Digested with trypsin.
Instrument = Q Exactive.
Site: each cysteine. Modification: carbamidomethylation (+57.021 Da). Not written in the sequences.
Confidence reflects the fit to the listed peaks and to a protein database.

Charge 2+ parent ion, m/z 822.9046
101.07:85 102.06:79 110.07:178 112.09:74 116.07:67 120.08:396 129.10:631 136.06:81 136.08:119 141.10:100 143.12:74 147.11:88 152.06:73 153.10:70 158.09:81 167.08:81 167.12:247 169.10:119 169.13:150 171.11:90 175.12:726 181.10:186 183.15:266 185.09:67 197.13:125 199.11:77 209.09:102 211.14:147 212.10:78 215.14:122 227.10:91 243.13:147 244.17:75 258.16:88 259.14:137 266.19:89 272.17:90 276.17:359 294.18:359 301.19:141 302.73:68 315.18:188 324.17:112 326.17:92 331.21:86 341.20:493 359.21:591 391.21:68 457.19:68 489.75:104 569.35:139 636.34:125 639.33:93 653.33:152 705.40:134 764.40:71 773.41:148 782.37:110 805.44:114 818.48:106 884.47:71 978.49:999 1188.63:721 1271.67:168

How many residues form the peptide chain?
It contains 13 residues.

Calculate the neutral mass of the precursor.
It is 1643.795 Da, since (m/z − 1.00728) × 2 gives that value.

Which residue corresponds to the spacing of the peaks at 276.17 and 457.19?
The spacing comes out at 181.02. That corresponds to threonine (T) with phosphorylation, residue mass 181.01.

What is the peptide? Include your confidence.
1) KFT[Phospho]PIPVETTFER	0.99

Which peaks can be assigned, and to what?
{"imm E": 102.06, "imm R-NH3": 112.09, "imm F": 120.08, "y(1)-NH3": 158.09, "internal-PV-CO": 169.13, "y(1)": 175.12, "internal-PI-CO": 183.15, "internal-PV": 197.13, "internal-PI": 211.14, "b(2)-H2O": 258.16, "b(2)-NH3": 259.14, "b(2)": 276.17, "internal-PVE": 326.17, "b(3)-H3PO4": 359.21, "b(3)": 457.19, "y(8)^2": 489.75, "b(5)-H3PO4": 569.35, "y(11)-H3PO4^2": 636.34, "y(5)": 653.33, "y(6)": 782.37, "y(8)": 978.49, "y(10)": 1188.63, "y(11)-H3PO4": 1271.67}

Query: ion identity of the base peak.
The ion observed at m/z 978.49 is y(8). It represents the last 8 residues (PVETTFER), charge 1+.

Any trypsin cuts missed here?
Uncut after K1; total 1.